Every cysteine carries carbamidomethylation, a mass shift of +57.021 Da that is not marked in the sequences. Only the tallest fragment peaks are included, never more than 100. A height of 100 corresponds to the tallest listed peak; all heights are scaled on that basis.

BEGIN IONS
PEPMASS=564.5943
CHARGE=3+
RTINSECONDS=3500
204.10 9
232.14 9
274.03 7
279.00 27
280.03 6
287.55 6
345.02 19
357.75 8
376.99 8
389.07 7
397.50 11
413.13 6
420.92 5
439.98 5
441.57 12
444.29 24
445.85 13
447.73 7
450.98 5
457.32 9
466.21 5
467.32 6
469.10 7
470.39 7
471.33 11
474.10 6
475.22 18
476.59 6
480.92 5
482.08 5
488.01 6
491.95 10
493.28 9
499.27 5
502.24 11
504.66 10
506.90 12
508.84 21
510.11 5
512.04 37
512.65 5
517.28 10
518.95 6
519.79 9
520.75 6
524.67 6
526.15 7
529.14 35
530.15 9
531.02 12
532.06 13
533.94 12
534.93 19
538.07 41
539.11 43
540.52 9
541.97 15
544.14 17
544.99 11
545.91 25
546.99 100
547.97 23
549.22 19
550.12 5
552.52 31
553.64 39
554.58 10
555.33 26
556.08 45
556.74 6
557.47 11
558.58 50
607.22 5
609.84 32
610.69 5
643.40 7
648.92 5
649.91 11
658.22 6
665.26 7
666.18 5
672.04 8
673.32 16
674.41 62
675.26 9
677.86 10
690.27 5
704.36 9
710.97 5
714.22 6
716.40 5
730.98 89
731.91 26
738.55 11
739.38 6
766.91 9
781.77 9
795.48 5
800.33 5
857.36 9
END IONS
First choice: CALEDTDDVVVHYR, 99%
Mods: only the fixed ones
Chemical formula: C71H110N20O26S
Calculated mass: 1690.7621 Da
Precursor error: -0.6 ppm
Intensity explained: 26%
Bond coverage: 9 of 13
Observed mass: 1690.761 Da
Order not fixed by the main ion series: C1-A2, D8-V9, Y13-R14
Peaks accounted for: 204.10 is a2, 232.14 is b2, 345.02 is b3, 444.29 is y7++, 474.10 is b4, 475.22 is y3, 552.52 is y9++, 558.58 is p-H2O+++, 609.84 is y10++, 673.32 is y5, 674.41 is y11++, 677.86 is b12++, 690.27 is b6, 730.98 is y12++

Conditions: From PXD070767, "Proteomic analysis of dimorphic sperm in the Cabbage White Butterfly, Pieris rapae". The sample was sourced from Pieris rapae rapae. The protease used was trypsin. The spectra come from Orbitrap Fusion Lumos, and fragmentation was by CID. The fragment scans are low resolution (about ±0.5 m/z).